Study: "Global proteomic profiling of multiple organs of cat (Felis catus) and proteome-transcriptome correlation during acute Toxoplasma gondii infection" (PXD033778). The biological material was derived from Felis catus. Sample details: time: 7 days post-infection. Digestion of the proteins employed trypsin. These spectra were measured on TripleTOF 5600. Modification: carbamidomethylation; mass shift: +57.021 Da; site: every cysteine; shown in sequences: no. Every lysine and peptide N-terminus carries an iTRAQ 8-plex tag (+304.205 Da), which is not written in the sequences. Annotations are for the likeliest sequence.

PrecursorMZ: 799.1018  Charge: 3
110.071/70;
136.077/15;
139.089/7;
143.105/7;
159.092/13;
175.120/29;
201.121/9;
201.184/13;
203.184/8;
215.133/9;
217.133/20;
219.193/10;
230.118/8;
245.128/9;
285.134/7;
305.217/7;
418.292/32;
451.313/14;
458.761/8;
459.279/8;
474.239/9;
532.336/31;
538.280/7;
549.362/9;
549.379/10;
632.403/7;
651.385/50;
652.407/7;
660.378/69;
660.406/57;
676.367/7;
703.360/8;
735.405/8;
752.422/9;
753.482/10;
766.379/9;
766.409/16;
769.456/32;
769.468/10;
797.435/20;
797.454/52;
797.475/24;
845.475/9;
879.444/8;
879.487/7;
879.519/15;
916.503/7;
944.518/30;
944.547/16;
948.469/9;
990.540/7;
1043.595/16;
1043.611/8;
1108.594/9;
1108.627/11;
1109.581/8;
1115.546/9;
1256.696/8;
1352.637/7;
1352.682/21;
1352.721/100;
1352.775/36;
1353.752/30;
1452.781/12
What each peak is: {"175.120": "y(1)", "651.385": "y(5)", "766.409": "y(6)", "879.487": "y(7)", "1108.594": "y(9)", "1352.721": "y(11)", "418.292": "b(1)", "532.336": "b(2)", "660.406": "b(3)", "797.454": "b(4)", "944.518": "b(5)", "1043.595": "b(6)", "990.540": "y(8)-NH3", "632.403": "a(3)", "769.456": "a(4)", "201.121": "int(LS)", "217.133": "int(PF-CO)", "245.128": "int(PF)", "285.134": "int(HF)", "110.071": "immonium H", "136.077": "immonium Y"}
Call: LNQHFVPFTQLDLSYLR
Conf.: near certain
Elemental formula: C105[13C]7H171N28[15N]O29
Calculated monoisotopic mass: 2394.3003 Da
Matched intensity: 53%
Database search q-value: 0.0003
Protein: Alpha-1,3-mannosyl-glycoprotein 2-beta-N-acetylglucosaminyltransferase (MGAT1, A0ABI7ZZ68)
Protein positions: 336-352
Order not shown by the fragments: P7-F8, T9-Q10, L13-L16